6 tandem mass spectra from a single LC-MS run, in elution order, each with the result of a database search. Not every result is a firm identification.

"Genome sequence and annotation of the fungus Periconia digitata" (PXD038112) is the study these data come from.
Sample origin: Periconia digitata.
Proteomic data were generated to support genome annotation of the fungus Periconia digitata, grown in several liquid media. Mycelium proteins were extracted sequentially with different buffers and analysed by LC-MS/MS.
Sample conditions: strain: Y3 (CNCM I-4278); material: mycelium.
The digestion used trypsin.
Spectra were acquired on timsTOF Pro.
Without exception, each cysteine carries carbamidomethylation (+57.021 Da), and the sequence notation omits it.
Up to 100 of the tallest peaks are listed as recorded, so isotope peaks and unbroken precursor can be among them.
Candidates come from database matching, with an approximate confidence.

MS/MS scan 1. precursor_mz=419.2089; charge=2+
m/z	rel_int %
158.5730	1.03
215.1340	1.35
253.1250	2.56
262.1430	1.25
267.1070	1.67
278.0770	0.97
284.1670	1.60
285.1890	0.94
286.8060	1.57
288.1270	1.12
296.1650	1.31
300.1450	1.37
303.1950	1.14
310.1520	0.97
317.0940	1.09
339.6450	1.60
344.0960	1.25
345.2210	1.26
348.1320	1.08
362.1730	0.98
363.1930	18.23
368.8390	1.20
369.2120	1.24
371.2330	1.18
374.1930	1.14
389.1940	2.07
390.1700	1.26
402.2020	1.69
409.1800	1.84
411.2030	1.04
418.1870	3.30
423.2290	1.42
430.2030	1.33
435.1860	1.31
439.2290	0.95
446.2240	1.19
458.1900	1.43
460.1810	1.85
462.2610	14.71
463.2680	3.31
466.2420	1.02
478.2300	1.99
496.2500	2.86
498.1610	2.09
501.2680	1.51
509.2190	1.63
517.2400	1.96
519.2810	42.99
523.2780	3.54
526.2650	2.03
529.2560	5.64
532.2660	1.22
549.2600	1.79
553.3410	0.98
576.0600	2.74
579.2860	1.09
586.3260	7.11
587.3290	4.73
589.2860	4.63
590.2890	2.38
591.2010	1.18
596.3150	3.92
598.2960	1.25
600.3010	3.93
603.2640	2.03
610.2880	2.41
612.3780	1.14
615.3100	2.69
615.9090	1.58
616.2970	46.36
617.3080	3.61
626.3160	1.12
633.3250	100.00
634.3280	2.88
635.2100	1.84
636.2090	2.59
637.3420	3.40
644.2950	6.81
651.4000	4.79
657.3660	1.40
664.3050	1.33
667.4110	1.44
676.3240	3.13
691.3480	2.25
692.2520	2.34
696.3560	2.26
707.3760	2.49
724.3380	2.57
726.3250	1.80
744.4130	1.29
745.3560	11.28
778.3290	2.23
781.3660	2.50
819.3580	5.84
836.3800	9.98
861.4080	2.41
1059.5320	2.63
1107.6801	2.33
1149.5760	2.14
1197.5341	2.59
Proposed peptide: GFNGVTSR
How sure: tentative, 55%
Identified fragments: y3 (363.1930), y4 (462.2610), y4 isotope (463.2680), y5-H2O (501.2680), y5 (519.2810), y6-H2O (615.3100), y6-NH3 (616.2970), y6 (633.3250), y6 isotope (634.3280)

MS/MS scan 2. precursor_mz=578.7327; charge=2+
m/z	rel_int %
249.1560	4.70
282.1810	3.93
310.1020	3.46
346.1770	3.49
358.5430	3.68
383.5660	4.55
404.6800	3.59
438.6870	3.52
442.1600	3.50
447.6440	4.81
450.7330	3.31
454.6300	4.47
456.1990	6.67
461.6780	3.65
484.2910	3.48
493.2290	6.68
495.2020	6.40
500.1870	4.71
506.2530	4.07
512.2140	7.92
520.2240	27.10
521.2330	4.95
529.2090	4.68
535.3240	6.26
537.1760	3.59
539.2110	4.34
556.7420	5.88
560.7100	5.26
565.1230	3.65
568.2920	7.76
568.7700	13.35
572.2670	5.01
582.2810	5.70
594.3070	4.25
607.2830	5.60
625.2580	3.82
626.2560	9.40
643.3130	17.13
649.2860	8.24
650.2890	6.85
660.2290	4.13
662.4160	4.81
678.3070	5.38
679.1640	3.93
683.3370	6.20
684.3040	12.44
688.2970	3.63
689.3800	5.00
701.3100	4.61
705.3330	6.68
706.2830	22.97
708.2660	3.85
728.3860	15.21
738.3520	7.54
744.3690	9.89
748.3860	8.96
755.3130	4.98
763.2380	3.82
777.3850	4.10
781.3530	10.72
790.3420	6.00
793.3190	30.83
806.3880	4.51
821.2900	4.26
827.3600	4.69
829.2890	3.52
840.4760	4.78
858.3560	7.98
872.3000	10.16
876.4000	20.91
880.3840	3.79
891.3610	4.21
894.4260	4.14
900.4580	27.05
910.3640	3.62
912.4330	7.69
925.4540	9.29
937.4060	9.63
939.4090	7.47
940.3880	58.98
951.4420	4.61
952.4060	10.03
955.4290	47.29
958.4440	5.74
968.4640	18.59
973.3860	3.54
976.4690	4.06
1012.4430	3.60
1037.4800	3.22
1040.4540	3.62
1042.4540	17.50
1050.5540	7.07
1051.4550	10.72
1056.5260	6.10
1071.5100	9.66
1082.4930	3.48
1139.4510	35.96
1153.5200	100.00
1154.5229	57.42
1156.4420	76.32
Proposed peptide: none found

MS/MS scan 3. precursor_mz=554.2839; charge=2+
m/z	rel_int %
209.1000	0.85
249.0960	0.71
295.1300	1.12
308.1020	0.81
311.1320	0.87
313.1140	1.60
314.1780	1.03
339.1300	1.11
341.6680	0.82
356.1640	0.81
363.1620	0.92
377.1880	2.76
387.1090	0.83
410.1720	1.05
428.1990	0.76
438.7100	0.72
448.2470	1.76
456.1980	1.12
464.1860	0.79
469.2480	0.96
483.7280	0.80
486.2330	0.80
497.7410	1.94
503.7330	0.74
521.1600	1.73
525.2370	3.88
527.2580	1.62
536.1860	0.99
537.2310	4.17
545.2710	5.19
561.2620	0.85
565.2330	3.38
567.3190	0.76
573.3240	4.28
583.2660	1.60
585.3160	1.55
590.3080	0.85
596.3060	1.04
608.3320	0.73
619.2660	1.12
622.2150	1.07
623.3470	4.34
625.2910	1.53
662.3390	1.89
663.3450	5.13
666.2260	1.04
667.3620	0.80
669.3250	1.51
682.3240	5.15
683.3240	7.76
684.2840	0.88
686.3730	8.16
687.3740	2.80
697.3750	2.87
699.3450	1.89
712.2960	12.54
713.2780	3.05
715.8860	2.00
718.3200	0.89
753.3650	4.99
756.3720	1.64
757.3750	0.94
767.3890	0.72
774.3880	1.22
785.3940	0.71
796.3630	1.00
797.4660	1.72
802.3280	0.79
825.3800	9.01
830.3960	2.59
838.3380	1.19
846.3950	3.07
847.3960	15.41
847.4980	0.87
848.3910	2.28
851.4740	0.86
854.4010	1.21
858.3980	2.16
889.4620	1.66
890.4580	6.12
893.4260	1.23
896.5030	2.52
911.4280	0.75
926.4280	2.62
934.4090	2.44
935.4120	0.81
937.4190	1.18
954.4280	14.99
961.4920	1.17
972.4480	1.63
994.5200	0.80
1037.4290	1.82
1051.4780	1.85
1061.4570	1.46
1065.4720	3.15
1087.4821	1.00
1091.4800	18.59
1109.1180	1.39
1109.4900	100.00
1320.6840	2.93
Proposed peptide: unassigned

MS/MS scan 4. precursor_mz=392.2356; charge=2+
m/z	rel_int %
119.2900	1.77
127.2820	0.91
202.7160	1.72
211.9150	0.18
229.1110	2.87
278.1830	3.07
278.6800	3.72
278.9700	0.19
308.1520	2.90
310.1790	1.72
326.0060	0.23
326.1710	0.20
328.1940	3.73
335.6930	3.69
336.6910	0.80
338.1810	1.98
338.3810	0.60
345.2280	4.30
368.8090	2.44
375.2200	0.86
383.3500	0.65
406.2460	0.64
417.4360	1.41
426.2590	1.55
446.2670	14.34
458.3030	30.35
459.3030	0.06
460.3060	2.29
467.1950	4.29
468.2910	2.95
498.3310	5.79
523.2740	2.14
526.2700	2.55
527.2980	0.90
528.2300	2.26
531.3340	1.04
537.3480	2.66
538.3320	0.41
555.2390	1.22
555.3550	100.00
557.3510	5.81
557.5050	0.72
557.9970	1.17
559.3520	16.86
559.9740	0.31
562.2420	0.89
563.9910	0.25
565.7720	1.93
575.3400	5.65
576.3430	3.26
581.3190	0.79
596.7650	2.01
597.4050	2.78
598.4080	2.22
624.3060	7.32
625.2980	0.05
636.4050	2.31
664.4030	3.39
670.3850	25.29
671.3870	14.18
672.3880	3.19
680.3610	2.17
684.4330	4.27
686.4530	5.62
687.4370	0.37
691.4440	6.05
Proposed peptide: IDPLGIR
How sure: leaning, 80%
Identified fragments: y5++ (278.1830), b3-H2O (308.1520), b3 (326.1710), y3-NH3 (328.1940), y6++ (335.6930), y3 (345.2280), y4 (458.3030), y4 isotope (459.3030), y5-NH3 (538.3320), y5 (555.3550), y6 (670.3850), y6 isotope (671.3870), y6 2nd isotope (672.3880)

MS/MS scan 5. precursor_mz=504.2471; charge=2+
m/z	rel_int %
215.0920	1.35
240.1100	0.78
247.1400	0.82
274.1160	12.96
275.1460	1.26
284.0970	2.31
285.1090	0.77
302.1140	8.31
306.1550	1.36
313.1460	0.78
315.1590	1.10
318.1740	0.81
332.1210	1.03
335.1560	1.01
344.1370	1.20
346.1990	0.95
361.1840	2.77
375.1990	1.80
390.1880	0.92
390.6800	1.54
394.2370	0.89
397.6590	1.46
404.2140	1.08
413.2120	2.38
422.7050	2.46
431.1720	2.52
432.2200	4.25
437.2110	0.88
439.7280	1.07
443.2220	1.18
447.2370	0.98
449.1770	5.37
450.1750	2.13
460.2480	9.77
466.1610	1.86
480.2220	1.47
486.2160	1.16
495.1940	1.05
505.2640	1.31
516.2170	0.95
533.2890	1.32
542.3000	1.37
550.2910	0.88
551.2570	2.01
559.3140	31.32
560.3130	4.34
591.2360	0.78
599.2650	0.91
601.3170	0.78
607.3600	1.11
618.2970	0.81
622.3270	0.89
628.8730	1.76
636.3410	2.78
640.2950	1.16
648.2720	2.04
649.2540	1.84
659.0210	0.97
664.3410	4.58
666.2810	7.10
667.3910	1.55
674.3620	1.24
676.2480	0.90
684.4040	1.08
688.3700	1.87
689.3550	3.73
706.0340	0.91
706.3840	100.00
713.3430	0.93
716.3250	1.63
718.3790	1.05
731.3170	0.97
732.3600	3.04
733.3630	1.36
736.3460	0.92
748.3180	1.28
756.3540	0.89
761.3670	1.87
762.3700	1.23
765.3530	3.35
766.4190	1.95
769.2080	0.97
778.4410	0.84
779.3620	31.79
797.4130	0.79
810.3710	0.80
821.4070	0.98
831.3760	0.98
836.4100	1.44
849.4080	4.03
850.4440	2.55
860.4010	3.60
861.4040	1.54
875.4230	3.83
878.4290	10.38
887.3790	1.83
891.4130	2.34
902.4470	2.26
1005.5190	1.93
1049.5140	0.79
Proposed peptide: DWFVNAQK
How sure: tentative, 50%
Identified fragments: internal-FV (247.1400), a2 (274.1160), b2-H2O (284.0970), b2 (302.1140), y3 (346.1990), internal-FVN (361.1840), internal-VNAQ (413.2120), b3-H2O (431.1720), internal-FVNA (432.2200), y4-NH3 (443.2220), b3 (449.1770), y4 (460.2480), y5-NH3 (542.3000), y5 (559.3140), y5 isotope (560.3130), y6-NH3 (689.3550), y6 (706.3840), y7-NH3 (875.4230)

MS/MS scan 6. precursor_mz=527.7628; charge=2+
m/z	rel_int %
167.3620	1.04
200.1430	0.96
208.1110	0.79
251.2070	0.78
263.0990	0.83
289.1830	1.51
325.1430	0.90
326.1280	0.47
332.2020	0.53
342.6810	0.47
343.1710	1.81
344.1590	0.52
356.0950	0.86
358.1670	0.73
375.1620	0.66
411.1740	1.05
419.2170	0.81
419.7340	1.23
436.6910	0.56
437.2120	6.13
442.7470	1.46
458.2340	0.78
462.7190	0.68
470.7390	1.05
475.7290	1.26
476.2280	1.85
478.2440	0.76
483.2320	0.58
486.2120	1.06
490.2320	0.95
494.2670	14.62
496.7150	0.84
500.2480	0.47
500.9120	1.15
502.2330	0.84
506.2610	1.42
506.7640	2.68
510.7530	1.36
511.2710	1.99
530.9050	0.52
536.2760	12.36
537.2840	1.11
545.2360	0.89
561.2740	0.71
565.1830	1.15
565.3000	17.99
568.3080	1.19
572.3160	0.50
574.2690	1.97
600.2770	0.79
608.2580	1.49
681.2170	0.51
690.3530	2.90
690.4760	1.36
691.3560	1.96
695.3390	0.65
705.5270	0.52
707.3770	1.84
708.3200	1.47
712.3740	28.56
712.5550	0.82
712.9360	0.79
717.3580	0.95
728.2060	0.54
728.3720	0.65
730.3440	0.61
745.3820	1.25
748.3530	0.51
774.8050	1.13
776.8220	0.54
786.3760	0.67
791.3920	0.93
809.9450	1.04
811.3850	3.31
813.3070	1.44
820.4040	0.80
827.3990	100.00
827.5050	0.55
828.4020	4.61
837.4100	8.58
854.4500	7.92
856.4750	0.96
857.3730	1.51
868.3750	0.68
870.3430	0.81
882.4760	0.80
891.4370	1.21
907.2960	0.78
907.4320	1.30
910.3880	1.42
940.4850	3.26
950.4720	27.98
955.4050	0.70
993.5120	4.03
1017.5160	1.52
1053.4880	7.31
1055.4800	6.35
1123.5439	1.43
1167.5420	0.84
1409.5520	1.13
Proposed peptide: not identified